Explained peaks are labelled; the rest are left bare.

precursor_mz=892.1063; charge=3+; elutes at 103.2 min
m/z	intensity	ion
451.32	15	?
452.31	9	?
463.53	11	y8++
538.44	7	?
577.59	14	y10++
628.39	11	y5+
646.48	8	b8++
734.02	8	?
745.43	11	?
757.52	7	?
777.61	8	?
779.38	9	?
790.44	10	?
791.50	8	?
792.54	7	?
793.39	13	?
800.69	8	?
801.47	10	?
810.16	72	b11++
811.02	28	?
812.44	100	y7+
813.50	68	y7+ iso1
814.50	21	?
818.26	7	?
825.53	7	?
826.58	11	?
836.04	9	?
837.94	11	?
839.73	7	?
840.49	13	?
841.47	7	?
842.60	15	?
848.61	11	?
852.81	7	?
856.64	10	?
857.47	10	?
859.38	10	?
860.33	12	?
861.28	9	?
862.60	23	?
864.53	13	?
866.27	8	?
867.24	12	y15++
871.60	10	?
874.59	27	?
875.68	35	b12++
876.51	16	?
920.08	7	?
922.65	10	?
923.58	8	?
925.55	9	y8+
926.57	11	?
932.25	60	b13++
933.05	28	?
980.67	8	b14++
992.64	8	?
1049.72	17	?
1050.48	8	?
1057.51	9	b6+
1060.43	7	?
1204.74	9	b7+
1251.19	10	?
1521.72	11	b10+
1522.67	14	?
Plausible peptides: {"(+304.21)-FLFETDFSDDPMLPSPDQLR": 0.90}
Elemental formula: C115[13C]7H181N25[15N]2O38S
Theoretical neutral mass: 2673.2957 Da
Protein: 1-phosphatidylinositol 4,5-bisphosphate phosphodiesterase epsilon-1 (PLCE1, Q9P212)
Species: Homo sapiens

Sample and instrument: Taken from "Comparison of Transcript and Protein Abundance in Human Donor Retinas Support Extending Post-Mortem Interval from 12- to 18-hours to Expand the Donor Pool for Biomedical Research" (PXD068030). Species of origin: Homo sapiens. The sample: material: retina (macular punch inferior to fovea); mixed in multiplex: post-mortem interval 12 h and 18 h, 7 donors; fraction: high pH fraction 26% acetonitrile. Digestion protease: trypsin. The mass spectrometer used was Orbitrap Eclipse, with CID as the fragmentation method. Expect fragment mass errors of up to 0.5 m/z.